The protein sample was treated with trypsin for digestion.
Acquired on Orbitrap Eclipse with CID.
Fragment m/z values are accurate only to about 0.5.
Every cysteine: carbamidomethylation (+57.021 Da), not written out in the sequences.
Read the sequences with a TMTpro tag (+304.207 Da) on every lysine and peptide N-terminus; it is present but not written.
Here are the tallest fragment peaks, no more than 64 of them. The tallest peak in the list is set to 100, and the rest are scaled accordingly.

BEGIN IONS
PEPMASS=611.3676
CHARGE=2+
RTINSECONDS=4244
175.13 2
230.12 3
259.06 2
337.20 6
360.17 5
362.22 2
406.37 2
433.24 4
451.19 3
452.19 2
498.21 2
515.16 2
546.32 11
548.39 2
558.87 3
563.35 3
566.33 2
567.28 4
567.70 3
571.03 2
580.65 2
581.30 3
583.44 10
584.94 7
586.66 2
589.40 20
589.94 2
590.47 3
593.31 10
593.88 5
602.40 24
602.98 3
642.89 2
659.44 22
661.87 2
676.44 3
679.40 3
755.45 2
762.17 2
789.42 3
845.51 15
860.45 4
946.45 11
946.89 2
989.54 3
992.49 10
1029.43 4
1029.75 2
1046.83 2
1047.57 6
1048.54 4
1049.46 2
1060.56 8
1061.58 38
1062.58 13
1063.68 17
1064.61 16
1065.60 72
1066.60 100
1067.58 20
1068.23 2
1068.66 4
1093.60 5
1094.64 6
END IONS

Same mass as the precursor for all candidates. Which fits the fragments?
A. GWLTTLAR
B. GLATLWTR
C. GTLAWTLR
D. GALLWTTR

Answer: D, GALLWTTR. Per candidate, the matched b and y ions number 7 for A, 7 for B, 4 for C and 12 for D.

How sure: high
Fragment ions:
m/z 175.13: y1
m/z 563.35: y4
m/z 676.44: y5
m/z 789.42: y6
m/z 860.45: y7
m/z 362.22: b1
m/z 433.24: b2
m/z 546.32: b3
m/z 659.44: b4
m/z 845.51: b5
m/z 946.45: b6
m/z 1047.57: b7
m/z 259.06: y2-NH3
m/z 360.17: y3-NH3
m/z 602.40: precursor-H2O++
m/z 1048.54: b7 iso1